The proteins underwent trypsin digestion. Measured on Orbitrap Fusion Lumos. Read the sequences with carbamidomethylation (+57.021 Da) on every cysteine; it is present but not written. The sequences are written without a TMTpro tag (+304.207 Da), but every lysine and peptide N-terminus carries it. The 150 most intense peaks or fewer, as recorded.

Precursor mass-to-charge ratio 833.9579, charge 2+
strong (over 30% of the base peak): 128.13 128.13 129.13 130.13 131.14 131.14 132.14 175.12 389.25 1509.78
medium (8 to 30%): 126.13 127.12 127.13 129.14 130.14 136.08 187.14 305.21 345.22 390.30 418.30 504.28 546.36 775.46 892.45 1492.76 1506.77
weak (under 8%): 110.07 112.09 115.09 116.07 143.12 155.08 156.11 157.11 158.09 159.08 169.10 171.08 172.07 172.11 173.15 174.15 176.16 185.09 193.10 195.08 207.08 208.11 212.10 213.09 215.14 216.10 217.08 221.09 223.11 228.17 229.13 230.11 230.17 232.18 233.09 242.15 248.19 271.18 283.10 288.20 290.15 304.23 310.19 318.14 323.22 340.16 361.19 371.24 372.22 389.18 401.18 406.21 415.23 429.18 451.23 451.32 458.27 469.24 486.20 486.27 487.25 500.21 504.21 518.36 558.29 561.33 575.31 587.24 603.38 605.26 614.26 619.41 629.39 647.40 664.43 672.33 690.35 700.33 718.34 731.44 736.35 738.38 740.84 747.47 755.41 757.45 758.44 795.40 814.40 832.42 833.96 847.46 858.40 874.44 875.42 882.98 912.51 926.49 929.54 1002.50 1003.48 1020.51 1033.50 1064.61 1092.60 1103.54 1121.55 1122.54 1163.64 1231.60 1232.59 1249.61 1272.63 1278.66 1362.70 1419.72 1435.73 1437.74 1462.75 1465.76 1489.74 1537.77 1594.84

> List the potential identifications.
IQTQPGYAN[Deamidated]TLR
Reliability: very strong, 99%

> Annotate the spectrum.
112.09 is imm. R-NH3; 126.13 is reporter ion; 127.12 is reporter ion; 127.13 is reporter ion; 128.13 is reporter ion; 128.13 is reporter ion; 129.13 is reporter ion; 129.14 is reporter ion; 130.13 is reporter ion; 130.14 is reporter ion; 131.14 is reporter ion; 131.14 is reporter ion; 132.14 is reporter ion; 136.08 is imm. Y; 155.08 is int. PG; 157.11 is y(1)-H2O; 158.09 is y(1)-NH3; 175.12 is y(1); 187.14 is int. TL-CO; 193.10 is int. GY-CO; 212.10 is int. QT-H2O; 215.14 is int. TL; 217.08 is int. N[Deamidated]T; 221.09 is int. GY; 230.11 is int. QT; 271.18 is y(2)-NH3; 288.20 is y(2); 305.21 is whole tag; 318.14 is int. PGY; 371.24 is y(3)-H2O; 372.22 is y(3)-NH3; 389.18 is int. PGYA; 389.25 is y(3); 390.30 is a(1); 418.30 is b(1); 486.27 is y(4)-H2O; 487.25 is y(4)-NH3; 504.21 is int. PGYAN[Deamidated]; 504.28 is y(4); 518.36 is a(2); 546.36 is b(2); 558.29 is y(5)-NH3; 575.31 is y(5); 605.26 is int. PGYAN[Deamidated]T; 619.41 is a(3); 629.39 is b(3)-H2O; 647.40 is b(3); 738.38 is y(6); 747.47 is a(4); 757.45 is b(4)-H2O; 758.44 is b(4)-NH3; 775.46 is b(4); 795.40 is y(7); 833.96 is parent²⁺; 874.44 is y(8)-H2O; 875.42 is y(8)-NH3; 892.45 is y(8); 912.51 is b(6)-NH3; 929.54 is b(6); 1002.50 is y(9)-H2O; 1003.48 is y(9)-NH3; 1020.51 is y(9); 1064.61 is a(7); 1092.60 is b(7); 1103.54 is y(10)-H2O; 1121.55 is y(10); 1163.64 is b(8); 1231.60 is y(11)-H2O; 1232.59 is y(11)-NH3; 1249.61 is y(11); 1278.66 is b(9); 1362.70 is b(10)-NH3

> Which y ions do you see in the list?
y1, y2, y3, y4, y5, y6, y7, y8, y9, y10 and y11.